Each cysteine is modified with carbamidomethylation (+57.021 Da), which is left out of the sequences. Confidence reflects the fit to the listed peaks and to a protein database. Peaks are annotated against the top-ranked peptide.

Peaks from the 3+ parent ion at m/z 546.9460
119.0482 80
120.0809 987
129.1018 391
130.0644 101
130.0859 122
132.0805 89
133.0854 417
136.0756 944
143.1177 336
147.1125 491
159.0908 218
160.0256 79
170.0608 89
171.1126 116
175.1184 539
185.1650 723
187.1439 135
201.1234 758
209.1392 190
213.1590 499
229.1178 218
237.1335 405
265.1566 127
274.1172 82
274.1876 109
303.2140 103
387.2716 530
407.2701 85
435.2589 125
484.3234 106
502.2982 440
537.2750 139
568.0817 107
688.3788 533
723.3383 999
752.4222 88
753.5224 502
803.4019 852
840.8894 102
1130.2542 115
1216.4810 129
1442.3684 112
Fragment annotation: 175.1184 is y1 +R | 274.1876 is y2 +V | 387.2716 is y3 +L | 502.2982 is y4 +D | 688.3788 is y5 +W | 803.4019 is y6 +D | 237.1335 is b2 +HV | 537.2750 is b6 | 723.3383 is b8 +AD | 209.1392 is a2 | 159.0908 is imm. W
ID: HVGVSGADIDWDLVR
Probability: 0.99
Calculated mass: 1637.8162 Da
Precursor mass error: +0.0 ppm
Cleavages seen: 9 of 14
Protein: NADH dehydrogenase [ubiquinone] 1 alpha subcomplex subunit 9, mitochondrial (TRIADDRAFT_63506, B3RLB8)
Position in protein: 336-350
Observed mass: 1637.816 Da
Stretches of unproven order: H1-V2, G3-G6, A7-D8

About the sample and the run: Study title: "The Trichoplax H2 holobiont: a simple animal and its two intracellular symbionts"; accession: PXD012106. Sampled organism(s): Trichoplax sp. H2. FASP digestion of pooled Trichoplax (10 or 30 animals), 0.8-3 ug peptide, nanoLC 75 cm C18 column with 460 min gradient, Q Exactive Plus. Digested with trypsin. Fragmentation mode: HCD.